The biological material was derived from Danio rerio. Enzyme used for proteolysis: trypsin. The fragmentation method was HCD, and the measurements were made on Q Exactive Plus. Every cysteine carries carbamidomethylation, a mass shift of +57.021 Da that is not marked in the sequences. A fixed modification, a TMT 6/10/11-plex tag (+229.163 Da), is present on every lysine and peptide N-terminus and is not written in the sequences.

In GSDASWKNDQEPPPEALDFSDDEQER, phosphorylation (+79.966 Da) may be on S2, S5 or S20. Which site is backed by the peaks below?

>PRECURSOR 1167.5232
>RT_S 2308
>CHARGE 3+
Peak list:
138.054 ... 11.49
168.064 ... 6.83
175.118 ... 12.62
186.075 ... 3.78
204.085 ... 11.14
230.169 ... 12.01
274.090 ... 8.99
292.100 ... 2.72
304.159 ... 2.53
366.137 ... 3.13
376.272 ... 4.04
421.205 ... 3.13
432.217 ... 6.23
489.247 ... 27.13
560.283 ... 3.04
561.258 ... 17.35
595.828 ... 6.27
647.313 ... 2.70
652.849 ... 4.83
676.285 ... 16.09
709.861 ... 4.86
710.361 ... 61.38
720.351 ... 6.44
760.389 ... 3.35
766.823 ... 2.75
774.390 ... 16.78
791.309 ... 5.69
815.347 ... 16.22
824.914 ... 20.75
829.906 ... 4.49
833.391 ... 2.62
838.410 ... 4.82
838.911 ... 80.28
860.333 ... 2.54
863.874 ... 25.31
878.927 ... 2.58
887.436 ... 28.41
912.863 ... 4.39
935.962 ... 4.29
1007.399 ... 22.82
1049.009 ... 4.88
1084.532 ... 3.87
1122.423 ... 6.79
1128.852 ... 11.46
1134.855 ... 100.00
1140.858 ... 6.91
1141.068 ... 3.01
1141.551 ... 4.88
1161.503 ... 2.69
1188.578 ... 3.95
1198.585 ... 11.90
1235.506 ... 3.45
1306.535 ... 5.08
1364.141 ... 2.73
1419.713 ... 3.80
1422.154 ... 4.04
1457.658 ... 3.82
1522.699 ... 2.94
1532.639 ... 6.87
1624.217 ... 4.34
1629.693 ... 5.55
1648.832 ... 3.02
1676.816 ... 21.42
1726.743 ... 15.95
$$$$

Looking at b9(2+) at 710.361, b11(2+) at 838.911 and b12(2+) at 887.436, the match is with S20, not with S5. The ion evidence from b9(2+) at 710.361, b11(2+) at 838.911 and b12(2+) at 887.436 matches a modified S20 and not a modification on S2. The modification lies on S20, hence GSDASWKNDQEPPPEALDFS[+79.9663]DDEQER.

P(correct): 99%
Peak assignments:
* 175.118 = y1
* 304.159 = y2
* 432.217 = y3
* 561.258 = y4
* 676.285 = y5
* 791.309 = y6
* 912.863 = y15(2+)
* 489.247 = b3
* 560.283 = b4
* 647.313 = b5
* 833.391 = b6
* 595.828 = b7(2+)
* 652.849 = b8(2+)
* 1419.713 = b9
* 710.361 = b9(2+)
* 774.390 = b10(2+)
* 1676.816 = b11
* 838.911 = b11(2+)
* 887.436 = b12(2+)
* 935.962 = b13(2+)
* 1049.009 = b15(2+)
* 1084.532 = b16(2+)
* 1141.068 = b17(2+)
* 1198.585 = b18(2+)
* 860.333 = y7-98
* 1007.399 = y8-98
* 1122.423 = y9-98
* 1235.506 = y10-98
* 1306.535 = y11-98
* 1532.639 = y13-98
* 766.823 = y13-98(2+)
* 1629.693 = y14-98
* 815.347 = y14-98(2+)
* 1726.743 = y15-98
* 863.874 = y15-98(2+)
* 1457.658 = y23-98(2+)
* 829.906 = b11-18(2+)
* 878.927 = b12-17(2+)
* 1364.141 = b21-98(2+)
* 1134.855 = p-98(3+)
* 1161.503 = p-18(3+)
* 421.205 = int(EPPP)
* 230.169 = cleaved tag